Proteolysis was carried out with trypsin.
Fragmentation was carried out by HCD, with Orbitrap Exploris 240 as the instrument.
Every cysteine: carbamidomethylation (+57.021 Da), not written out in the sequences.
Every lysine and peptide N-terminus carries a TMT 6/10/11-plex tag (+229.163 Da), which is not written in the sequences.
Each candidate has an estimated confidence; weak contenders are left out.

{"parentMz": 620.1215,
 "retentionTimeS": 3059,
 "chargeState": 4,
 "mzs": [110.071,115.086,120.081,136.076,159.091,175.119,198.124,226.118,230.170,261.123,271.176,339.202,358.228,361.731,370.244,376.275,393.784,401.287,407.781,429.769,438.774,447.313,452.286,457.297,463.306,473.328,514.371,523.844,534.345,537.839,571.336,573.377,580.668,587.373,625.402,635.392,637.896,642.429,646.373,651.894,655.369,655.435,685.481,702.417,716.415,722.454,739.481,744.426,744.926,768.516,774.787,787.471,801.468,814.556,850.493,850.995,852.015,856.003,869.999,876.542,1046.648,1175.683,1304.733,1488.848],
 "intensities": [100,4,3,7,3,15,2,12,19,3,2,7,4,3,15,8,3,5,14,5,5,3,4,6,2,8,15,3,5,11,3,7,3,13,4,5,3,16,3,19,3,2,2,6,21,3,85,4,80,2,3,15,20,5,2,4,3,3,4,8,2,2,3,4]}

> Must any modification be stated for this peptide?
Nope.

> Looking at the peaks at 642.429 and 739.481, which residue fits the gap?
That is a gap of 97.052, so it matches proline (P) (residue mass 97.053).

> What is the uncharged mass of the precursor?
That works out to 2476.457 Da: (m/z − 1.00728) × 4.

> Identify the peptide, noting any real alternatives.
QVKPYVEEGLHPQIIIR (99%)

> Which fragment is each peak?
H immonium at 110.071 | y6 at 739.481 | b9^2+ at 744.926 | b8^2+ at 716.415 | b10^2+ at 801.468 | whole tag at 230.170 | b7^2+ at 651.894 | y5 at 642.429 | y4 at 514.371 | y1 at 175.119 | y6^2+ at 370.244 | b3^2+ at 407.781 | b6^2+ at 587.373 | internal-PQ at 226.118 | b5^2+ at 537.839 | y7 at 876.542 | Y immonium at 136.076 | internal-PQI at 339.202 | b2 at 457.297 | b3 at 814.556 | y3 at 401.287 | y7^2+ at 438.774 | y5-NH3 at 625.402 | internal-PQII at 452.286 | b1 at 358.228 | b9 at 1488.848 | b11^2+ at 869.999 | b13^3+ at 655.369 | y6-NH3^2+ at 361.731 | y6-NH3 at 722.454 | internal-PY at 261.123 | y11 at 1304.733 | y9 at 1046.648 | y10 at 1175.683 | internal-PQ-CO at 198.124 | y2-NH3 at 271.176

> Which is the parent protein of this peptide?
T-complex protein 1 subunit eta (Cct7, P80313), residues 107 to 123.